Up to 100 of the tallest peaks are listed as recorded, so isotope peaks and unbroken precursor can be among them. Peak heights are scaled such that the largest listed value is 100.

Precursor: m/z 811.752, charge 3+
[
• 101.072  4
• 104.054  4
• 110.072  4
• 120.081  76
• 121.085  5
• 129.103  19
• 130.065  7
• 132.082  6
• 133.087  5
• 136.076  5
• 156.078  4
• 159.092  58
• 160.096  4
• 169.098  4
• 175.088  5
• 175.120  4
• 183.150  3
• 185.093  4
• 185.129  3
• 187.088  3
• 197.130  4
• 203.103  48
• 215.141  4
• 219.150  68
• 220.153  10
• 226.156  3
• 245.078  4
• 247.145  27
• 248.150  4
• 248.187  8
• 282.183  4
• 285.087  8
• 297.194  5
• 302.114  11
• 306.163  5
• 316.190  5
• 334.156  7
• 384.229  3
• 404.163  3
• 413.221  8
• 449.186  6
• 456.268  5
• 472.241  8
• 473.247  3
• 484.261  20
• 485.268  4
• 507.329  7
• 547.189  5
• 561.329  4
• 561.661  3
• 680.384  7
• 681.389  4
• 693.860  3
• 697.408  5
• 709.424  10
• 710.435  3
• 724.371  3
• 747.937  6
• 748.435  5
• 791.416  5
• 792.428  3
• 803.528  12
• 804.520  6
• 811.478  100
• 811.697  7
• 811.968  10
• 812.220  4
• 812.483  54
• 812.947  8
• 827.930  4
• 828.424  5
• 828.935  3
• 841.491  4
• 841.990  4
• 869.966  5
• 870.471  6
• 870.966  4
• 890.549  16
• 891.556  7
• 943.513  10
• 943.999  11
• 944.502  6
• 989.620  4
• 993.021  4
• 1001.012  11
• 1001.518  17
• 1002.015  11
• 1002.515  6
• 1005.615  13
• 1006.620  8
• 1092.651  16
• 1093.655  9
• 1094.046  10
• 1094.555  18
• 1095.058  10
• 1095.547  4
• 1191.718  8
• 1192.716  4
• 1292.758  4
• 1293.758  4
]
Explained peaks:
y2 203.103
y3 316.190
y7 709.424
y10 1005.615
y11 1092.651
y12 1191.718
y13 1292.758
y14++ 697.408
y15++ 747.937
y17++ 869.966
y18++ 943.513
y19++ 1001.012
y20++ 1094.046
b2 247.145
y2-H2O 185.093
y9-H2O 890.549
a2 219.150
internal PA 169.098
internal AL 185.129
internal KP 226.156
internal DE 245.078
internal PAL 282.183
internal PAK 297.194
internal WD 302.114
internal FW-CO 306.163
internal FW 334.156
internal SPAK 384.229
internal FWD 449.186
internal PKPAL 507.329
immonium F 120.081
immonium W 159.092
immonium F iso1 121.085
immonium W iso1 160.096
a2 iso1 220.153
b2 iso1 248.150
y15++ iso1 748.435
y17++ iso1 870.471
y17++ iso2 870.966
y9-H2O iso1 891.556
y19++ iso1 1001.518
y19++ iso2 1002.015
y19++ iso3 1002.515
y10 iso1 1006.620
y11 iso1 1093.655
y20++ iso1 1094.555
y20++ iso2 1095.058
y12 iso1 1192.716
y13 iso1 1293.758
Rank 1: VFWDFDETTTVSPAKPKPALPS
Confidence: firm, 99%
Other possibilities: nothing close
Molecular formula: C114H169N25O34
Calculated monoisotopic mass: 2432.2264 Da
Share of listed intensity explained: 57%
Measured neutral mass: 2432.234 Da

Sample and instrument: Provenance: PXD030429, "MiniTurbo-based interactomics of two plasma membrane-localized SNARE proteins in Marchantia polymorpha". The sample was sourced from Marchantia polymorpha. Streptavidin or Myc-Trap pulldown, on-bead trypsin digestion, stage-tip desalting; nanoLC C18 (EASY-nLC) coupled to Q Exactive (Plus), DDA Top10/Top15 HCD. Protease: trypsin. Acquired on Q Exactive with HCD.